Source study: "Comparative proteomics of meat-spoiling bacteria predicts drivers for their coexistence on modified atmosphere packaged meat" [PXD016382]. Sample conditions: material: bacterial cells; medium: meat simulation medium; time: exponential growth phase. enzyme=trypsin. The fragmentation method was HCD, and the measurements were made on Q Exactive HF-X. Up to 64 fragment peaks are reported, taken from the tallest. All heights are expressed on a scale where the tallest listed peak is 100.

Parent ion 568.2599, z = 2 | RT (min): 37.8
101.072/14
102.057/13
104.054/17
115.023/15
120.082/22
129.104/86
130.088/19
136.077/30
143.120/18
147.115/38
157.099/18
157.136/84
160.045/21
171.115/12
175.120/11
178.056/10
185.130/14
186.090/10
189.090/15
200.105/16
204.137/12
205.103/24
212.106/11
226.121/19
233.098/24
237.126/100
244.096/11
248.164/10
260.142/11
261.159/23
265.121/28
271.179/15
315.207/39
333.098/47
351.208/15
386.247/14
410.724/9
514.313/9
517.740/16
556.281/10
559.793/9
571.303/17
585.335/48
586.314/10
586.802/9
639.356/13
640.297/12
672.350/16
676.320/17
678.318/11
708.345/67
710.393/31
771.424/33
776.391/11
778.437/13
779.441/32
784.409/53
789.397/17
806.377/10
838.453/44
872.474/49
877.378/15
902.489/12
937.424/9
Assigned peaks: 147.115: y1+ +K, 248.164: y2+ +T, 678.318: y5+ +WDE, 806.377: y6+ +Q, 937.424: y7+ +M, 517.740: y8++ +P, 129.104: y1-H2O+, 130.088: y1-NH3+, 171.115: a2+, 101.072: Q immonium, 102.057: E immonium, 104.054: M immonium
Putative peptide: TPMQWDETK
Estimated probability: 90%
Other possibilities: -
Molecular formula: C49H74N12O17S
Monoisotopic mass: 1134.5016 Da
Explained intensity: 17%
Bond coverage: 6 of 8
Precursor neutral mass: 1134.505 Da
Stretches of unproven order: W5-E7
Probably mixed in: TYTWAQAPAK/2 at m/z 568.80, with 265.121: b2+, 315.207: y3+, 386.247: y4+, 771.424: y7+, 872.474: y8+